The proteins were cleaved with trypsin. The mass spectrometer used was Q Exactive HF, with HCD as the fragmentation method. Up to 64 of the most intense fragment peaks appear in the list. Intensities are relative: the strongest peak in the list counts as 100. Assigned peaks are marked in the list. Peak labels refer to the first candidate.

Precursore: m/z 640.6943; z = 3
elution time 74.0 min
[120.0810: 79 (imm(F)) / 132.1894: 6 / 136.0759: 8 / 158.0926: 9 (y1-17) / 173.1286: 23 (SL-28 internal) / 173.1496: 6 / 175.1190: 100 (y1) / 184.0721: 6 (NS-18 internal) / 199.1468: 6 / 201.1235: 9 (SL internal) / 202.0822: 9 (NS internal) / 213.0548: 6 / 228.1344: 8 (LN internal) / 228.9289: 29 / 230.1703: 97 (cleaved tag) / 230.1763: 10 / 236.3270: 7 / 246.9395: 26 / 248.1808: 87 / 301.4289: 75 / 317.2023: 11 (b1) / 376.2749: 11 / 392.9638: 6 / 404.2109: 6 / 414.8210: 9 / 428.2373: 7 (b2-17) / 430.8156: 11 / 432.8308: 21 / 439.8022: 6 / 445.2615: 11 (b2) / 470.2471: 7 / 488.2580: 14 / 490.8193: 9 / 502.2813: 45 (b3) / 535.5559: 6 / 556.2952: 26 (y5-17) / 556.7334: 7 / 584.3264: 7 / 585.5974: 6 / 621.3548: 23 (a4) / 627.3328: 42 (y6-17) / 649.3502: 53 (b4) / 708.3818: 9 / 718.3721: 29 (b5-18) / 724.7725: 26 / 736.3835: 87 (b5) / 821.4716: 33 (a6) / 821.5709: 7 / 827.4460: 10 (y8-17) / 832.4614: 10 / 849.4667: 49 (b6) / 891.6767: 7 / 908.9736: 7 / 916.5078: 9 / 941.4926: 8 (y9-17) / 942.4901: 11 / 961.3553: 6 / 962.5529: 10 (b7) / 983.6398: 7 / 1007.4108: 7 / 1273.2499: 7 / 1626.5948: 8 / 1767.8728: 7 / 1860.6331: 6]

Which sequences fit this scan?
(tmt)-SQGFSLLNSLAGANRR - near certain

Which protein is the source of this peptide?
Alpha- and gamma-adaptin-binding protein p34 (Aagab, Q8R2R3), residues 181 to 196.

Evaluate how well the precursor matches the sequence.
The error is +3.7 ppm relative to the theoretical m/z of 640.6919.

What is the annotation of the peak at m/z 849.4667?
Assignment for m/z 849.4667: b6, i.e. the first 6 residues (SQGFSL), charge 1+.